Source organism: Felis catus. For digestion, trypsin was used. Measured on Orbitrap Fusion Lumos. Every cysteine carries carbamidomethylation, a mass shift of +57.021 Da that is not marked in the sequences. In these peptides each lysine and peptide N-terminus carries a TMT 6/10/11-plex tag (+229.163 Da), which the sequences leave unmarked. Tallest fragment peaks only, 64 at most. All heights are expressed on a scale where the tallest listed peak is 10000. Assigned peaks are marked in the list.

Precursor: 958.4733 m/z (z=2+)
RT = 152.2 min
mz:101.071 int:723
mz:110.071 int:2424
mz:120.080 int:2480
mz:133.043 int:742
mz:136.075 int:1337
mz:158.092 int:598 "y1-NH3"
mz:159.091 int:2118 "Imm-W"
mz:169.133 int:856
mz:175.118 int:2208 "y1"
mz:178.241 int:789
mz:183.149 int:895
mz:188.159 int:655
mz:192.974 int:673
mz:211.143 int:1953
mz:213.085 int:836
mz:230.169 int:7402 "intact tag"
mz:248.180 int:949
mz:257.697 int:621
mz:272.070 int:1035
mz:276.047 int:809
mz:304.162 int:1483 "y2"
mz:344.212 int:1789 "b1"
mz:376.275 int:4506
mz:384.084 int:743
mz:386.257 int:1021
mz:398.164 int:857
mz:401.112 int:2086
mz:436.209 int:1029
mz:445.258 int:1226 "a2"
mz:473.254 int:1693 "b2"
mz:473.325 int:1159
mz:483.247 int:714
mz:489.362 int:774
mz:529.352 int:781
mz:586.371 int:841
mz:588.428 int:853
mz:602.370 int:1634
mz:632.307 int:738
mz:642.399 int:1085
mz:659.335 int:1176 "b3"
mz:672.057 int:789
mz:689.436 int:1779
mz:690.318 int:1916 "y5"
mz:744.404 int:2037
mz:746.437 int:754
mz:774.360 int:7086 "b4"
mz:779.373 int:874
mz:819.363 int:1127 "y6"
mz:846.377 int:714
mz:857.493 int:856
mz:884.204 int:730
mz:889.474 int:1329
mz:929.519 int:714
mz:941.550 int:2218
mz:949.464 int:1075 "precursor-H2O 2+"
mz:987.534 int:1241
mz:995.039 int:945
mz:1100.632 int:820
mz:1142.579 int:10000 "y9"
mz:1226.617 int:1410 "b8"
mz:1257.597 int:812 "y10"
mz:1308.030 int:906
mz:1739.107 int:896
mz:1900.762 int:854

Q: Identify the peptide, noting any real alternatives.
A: NEWDPIIEWAEER 99%

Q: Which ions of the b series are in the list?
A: b1, b2, b3, b4 and b8.

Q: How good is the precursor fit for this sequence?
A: From the calculated m/z, 958.4730, an error of +0.3 ppm follows.